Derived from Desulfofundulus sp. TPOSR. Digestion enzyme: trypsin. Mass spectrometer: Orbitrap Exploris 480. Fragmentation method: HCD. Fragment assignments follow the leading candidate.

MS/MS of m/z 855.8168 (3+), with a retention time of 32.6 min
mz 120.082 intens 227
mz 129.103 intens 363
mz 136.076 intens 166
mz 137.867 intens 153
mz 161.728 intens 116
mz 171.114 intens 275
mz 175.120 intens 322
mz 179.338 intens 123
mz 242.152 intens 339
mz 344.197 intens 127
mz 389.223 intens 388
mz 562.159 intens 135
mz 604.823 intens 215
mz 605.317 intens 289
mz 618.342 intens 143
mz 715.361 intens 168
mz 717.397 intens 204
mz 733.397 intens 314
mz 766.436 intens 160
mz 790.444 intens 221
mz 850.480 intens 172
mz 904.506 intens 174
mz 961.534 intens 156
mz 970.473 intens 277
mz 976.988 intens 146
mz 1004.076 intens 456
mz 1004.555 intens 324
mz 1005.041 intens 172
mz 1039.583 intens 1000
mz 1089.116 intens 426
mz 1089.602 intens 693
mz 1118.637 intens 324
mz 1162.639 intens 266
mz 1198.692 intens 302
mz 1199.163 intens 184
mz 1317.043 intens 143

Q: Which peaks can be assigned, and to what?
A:
  120.082 immonium F
  136.076 immonium Y
  171.114 b2
  175.120 y1
  242.152 b3
  389.223 b4
  618.342 b12++
  717.397 b8
  766.436 b15-NH3++
  790.444 y6
  904.506 y7
  1004.076 y17++
  1039.583 y18++
  1089.116 y19++
  1089.602 b11-H2O
  1118.637 y9
  1162.639 y20++

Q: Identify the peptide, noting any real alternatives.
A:
* VAAFVATGRPHQVITLNPEILYR, probability 0.99

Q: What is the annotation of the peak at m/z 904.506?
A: The m/z 904.506 peak is y7, meaning the last 7 residues (NPEILYR), charge 1+.

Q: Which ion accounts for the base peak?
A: It is y18++ at m/z 1039.583: the last 18 residues (ATGRPHQVITLNPEILYR), charge 2+.